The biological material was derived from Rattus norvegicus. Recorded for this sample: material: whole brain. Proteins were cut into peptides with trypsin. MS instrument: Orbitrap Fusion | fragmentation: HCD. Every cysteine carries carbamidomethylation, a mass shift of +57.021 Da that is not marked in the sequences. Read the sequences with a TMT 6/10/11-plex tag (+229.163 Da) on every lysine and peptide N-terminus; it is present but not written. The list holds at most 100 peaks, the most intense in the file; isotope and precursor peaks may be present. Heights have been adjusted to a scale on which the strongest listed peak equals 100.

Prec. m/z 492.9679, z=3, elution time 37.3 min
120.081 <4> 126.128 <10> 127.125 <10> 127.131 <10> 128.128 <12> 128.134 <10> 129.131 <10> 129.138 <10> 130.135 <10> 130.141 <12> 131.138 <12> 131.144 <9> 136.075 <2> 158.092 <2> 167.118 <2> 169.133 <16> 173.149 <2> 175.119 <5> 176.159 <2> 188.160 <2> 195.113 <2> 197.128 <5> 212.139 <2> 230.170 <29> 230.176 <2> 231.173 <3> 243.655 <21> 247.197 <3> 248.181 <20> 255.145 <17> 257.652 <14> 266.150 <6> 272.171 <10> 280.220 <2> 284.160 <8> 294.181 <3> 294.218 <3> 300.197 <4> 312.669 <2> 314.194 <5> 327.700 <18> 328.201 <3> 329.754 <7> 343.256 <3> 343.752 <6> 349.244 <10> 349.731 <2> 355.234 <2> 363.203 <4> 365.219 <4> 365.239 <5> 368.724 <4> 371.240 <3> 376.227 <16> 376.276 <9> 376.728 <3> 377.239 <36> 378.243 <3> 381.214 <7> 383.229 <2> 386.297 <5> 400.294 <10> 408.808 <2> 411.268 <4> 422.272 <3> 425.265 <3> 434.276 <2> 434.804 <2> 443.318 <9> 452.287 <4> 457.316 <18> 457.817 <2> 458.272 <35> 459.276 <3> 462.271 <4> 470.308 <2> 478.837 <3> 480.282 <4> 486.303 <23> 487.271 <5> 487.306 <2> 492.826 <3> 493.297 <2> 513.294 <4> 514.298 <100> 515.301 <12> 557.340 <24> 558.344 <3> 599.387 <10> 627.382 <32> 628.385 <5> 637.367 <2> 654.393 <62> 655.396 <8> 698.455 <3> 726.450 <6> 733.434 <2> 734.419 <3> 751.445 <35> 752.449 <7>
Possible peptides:
1) FHLVPPVSVPR, probability 99%
Modifications: only the fixed ones; Mass error: +0.2 ppm; Explained intensity: 79%; Backbone bonds with an ion: 10 of 10; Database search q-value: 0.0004; Precursor neutral mass: 1475.882 Da; Order not shown by the fragments: none
Matched peaks: y1 at 175.12 | y2 at 272.17 | y3 at 371.24 | y4 at 458.27 | y5 at 557.34 | y6 at 654.39 | y6++ at 327.70 | y7 at 751.45 | y7++ at 376.23 | b1 at 377.24 | b2 at 514.30 | b2++ at 257.65 | b3 at 627.38 | b3++ at 314.19 | b4 at 726.45 | y1-NH3 at 158.09 | y2-NH3 at 255.15 | y6-NH3 at 637.37 | y7-H2O at 733.43 | y7-NH3 at 734.42 | a1 at 349.24 | a2 at 486.30 | a3 at 599.39 | a4 at 698.46 | internal-PP-CO at 167.12 | internal-VP-CO at 169.13 | internal-PP at 195.11 | internal-VP at 197.13 | internal-PVS-H2O at 266.15 | internal-PVS at 284.16 | internal-VPP at 294.18 | internal-PPVS at 381.21 | internal-PVSV at 383.23 | internal-PPVSV at 480.28 | immonium F at 120.08 | cleaved tag at 230.17 | reporter ion at 126.13 | reporter ion at 127.13 | reporter ion at 127.13 | reporter ion at 128.13 | reporter ion at 128.13 | reporter ion at 129.13 | reporter ion at 129.14 | reporter ion at 130.14 | reporter ion at 130.14 | reporter ion at 131.14 | reporter ion at 131.14 | cleaved tag M+1 at 231.17 | y6++ M+1 at 328.20 | y7++ M+1 at 376.73 | b1 M+1 at 378.24 | y4 M+1 at 459.28 | a2 M+1 at 487.31 | b2 M+1 at 515.30 | y5 M+1 at 558.34 | b3 M+1 at 628.39 | y6 M+1 at 655.40 | y7 M+1 at 752.45